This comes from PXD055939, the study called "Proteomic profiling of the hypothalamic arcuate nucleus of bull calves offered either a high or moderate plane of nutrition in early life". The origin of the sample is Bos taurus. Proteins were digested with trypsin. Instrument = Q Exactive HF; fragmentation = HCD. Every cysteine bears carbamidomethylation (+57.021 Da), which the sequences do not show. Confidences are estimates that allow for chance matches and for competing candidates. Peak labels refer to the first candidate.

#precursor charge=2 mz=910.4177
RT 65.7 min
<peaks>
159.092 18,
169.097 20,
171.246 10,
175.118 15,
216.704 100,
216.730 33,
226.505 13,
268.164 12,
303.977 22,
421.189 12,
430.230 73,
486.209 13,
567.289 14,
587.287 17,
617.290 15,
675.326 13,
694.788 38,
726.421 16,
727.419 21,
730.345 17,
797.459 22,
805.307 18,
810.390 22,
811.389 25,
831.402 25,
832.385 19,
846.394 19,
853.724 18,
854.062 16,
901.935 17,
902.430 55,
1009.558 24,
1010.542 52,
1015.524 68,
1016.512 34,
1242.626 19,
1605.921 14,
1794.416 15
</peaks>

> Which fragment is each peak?
430.230 (y4), 567.289 (y5 +H), 730.345 (y6 +Y), 831.402 (y7 +T), 902.430 (y8 +A), 1015.524 (y9 +L), 1242.626 (y11 +NI), 805.307 (b6), 159.092 (imm(W))

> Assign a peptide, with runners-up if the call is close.
WDEM(+15.99)NILATYHPADK
Reliability: 0.99
Other possibilities: none

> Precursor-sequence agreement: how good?
That is an error of -2.1 ppm, since the calculated m/z is 910.4196.